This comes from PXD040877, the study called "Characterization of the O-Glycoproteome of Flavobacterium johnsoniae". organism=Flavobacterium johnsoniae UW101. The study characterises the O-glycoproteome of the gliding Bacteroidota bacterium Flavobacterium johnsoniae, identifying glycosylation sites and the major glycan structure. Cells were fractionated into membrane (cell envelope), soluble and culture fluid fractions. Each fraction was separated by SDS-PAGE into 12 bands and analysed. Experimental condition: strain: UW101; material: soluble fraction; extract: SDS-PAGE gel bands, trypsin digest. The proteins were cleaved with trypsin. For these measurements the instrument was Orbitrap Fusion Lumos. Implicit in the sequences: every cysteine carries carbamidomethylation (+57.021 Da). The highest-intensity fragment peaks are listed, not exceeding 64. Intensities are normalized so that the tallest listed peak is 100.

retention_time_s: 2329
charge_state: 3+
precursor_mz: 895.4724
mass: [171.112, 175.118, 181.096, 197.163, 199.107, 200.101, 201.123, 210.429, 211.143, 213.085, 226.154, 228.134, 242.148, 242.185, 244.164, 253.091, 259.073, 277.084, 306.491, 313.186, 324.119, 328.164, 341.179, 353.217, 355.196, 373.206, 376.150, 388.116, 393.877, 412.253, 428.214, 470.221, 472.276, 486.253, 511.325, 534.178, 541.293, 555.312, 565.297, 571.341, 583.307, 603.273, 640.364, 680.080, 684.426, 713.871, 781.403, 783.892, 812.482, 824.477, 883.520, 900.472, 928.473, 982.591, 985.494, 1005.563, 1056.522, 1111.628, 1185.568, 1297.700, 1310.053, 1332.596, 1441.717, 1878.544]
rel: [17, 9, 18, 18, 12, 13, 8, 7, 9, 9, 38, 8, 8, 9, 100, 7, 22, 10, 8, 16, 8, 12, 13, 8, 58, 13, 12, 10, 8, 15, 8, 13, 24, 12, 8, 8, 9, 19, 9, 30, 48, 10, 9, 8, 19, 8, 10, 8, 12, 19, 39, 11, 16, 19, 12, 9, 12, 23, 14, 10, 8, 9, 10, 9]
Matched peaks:
244.16	y2
373.21	y3
472.28	y4
571.34	y5
684.43	y6
812.48	y7
883.52	y8
982.59	y9
1111.63	y10
242.19	b2
824.48	b7
1297.70	b12
713.87	b13++
226.15	y2-H2O
355.20	y3-H2O
1441.72	y13-NH3
1005.56	b9-NH3
171.11	int VA
181.10	int PT-H2O
199.11	int PT
200.10	int AQ
211.14	int IP
242.15	int QI
259.07	int EM(ox)-H2O
277.08	int EM(ox)
313.19	int AQI
341.18	int PKD
376.15	int M(ox)EV
412.25	int VAQI
428.21	int EVAQ
470.22	int PKDE
486.25	int KDEL
583.31	int PKDEL
603.27	int PTFGAE
Interpretation: KIPKDELPTFGAEM(ox)EVAQIVVEPK (confidence 99%)
Modifications: oxidation on M14
Molecular formula: C121H198N28O38S
Calculated monoisotopic mass: 2683.4143 Da
Precursor error: -7.0 ppm
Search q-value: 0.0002
From protein: PpiC-type peptidyl-prolyl cis-trans isomerase (Fjoh_1949, A5FII5)
Taxon: Flavobacterium johnsoniae
Observed mass: 2683.395 Da